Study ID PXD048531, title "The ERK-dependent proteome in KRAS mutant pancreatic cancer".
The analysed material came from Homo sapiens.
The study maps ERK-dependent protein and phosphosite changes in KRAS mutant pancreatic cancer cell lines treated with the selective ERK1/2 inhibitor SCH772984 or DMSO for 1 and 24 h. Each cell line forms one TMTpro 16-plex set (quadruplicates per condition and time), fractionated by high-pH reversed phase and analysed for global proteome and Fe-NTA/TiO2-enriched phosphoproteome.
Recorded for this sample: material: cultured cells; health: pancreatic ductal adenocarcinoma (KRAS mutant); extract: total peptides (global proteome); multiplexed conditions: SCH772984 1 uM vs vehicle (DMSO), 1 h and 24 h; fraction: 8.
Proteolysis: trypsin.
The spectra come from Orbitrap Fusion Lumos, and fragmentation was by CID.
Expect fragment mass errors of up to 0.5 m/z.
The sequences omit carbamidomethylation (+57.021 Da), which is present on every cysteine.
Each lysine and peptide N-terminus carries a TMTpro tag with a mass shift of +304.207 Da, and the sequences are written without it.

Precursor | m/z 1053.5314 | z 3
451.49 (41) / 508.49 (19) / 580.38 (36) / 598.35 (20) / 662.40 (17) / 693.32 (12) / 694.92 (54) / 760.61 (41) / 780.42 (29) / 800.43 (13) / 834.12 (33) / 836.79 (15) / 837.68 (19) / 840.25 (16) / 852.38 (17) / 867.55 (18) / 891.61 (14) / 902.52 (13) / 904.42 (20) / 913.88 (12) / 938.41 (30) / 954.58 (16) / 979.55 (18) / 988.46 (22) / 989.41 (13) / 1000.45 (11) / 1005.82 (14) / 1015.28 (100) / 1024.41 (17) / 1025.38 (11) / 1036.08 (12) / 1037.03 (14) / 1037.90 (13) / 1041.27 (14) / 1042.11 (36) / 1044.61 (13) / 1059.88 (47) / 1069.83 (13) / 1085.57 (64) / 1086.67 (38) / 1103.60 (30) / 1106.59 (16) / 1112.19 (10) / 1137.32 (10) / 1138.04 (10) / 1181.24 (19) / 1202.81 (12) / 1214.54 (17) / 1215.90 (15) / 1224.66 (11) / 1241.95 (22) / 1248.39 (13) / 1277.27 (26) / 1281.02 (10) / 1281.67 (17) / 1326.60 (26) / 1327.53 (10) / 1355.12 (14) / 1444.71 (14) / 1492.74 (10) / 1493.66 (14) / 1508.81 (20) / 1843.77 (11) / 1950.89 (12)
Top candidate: LCYVALDFEQEMATAASSSSLEK, 0.90
Mods: only the fixed ones
Theoretical neutral mass: 3157.5808 Da
Mass error: -2.7 ppm
Matched intensity: 34%
Bonds covered: 11 of 22
Order not shown by the fragments: L1-E11
Explained peaks: y1 = 451.49, y2 = 580.38, y3 = 693.32, y4 = 780.42, y5 = 867.55, y6 = 954.58, b11 2+ = 836.79, b12 2+ = 902.52, b13 2+ = 938.41, b14 2+ = 988.46, b16 2+ = 1059.88, b22 2+ = 1355.12, b14-H2O 2+ = 979.55, b15-H2O 2+ = 1015.28, b19-H2O 2+ = 1181.24, b20-H2O 2+ = 1224.66, b6 or b15 2+ = 1024.41